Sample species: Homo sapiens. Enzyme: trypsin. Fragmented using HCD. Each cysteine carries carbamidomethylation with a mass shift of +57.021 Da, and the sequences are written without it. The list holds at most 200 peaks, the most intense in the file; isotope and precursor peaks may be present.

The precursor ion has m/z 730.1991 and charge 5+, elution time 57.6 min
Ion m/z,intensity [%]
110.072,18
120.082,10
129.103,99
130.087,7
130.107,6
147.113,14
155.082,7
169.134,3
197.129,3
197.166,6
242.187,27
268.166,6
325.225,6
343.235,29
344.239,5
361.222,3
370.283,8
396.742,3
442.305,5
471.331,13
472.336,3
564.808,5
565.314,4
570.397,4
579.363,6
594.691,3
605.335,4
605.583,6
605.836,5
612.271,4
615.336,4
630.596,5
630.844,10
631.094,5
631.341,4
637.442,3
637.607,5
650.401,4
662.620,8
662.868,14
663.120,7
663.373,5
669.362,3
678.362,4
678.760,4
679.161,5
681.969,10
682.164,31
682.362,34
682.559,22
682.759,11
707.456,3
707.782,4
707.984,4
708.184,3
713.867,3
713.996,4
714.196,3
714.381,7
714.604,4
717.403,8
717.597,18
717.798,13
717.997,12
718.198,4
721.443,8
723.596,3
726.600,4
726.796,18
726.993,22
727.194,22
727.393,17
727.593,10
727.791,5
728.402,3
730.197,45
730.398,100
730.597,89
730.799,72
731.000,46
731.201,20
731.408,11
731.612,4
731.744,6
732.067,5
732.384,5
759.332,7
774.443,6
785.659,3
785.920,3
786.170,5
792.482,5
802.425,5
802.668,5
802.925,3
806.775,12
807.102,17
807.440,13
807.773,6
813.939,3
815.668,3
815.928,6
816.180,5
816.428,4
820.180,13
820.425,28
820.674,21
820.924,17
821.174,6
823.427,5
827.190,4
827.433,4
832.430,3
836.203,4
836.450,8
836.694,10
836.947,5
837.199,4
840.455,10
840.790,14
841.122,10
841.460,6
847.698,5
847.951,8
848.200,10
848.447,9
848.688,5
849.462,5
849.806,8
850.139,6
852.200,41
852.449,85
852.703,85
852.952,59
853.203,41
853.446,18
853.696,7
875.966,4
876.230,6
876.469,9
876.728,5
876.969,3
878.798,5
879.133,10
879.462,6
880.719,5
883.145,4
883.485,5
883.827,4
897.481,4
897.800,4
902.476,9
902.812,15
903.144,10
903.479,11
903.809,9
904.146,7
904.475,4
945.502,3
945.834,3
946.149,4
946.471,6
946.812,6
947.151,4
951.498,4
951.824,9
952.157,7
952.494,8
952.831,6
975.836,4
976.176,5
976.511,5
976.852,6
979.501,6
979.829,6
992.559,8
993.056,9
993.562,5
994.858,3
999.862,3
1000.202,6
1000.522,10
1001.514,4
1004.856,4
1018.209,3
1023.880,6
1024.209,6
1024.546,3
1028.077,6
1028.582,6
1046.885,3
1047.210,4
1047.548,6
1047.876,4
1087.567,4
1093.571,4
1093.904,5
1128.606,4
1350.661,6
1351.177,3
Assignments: 147.113: y1 +K, 343.235: y3 +PV, 442.305: y4 +V, 579.363: y5 +H, 650.401: y6 +A, 721.443: y7 +A, 361.222: y7 2+, 792.482: y8 +A, 396.742: y8 2+, 594.691: y16 3+, 992.559: y18 2+ +SD, 1028.077: y19 2+ +A, 806.775: y22 3+ +PEH, 840.455: y23 3+ +T, 878.798: y24 3+ +D, 902.476: y25 3+ +A, 242.187: b2 +KI, 370.283: b3 +K, 637.442: b6 +PGI, 1128.606: b11, 564.808: b11 2+, 615.336: b12 2+ +T, 832.430: b16 2+, 999.862: b28 3+, 129.103: y1-H2O, 130.087: y1-NH3, 325.225: y3-H2O, 823.427: b16-H2O 2+, 726.600: parent-H2O 5+, 726.796: parent-NH3 5+, 730.197: parent 5+, 110.072: imm. H, 120.082: imm. F, 130.107: y1-H2O isotope, 344.239: y3 isotope, 565.314: b11 2+ isotope, 726.993: parent-NH3 5+ isotope, 727.194: parent-NH3 5+ 2nd isotope, 727.393: parent-NH3 5+ 3rd isotope, 730.398: parent 5+ isotope, 730.597: parent 5+ 2nd isotope, 730.799: parent 5+ 3rd isotope, 840.790: y23 3+ isotope, 841.122: y23 3+ 2nd isotope, 841.460: y23 3+ 3rd isotope, 879.133: y24 3+ isotope, 879.462: y24 3+ 2nd isotope, 902.812: y25 3+ isotope, 903.144: y25 3+ 2nd isotope, 903.479: y25 3+ 3rd isotope, 993.056: y18 2+ isotope, 993.562: y18 2+ 2nd isotope, 1000.202: b28 3+ isotope, 1028.582: y19 2+ isotope
Potential peptides:
#1 KIKPGISAM[+15.9949]ADTPEHASDYLRPLLSFAAAHVPVK [probable]
Modifications: oxidation on M9; Elemental formula: C165H264N44O47S; Theoretical neutral mass: 3645.9341 Da; Protein match: Ectonucleoside triphosphate diphosphohydrolase 7 (ENTPD7, Q9NQZ7); Organism: Homo sapiens; Stretches of unproven order: K1-I2, P4-I6, S7-M9, P13-H15, S17-D18, Y19-F26, P32-V33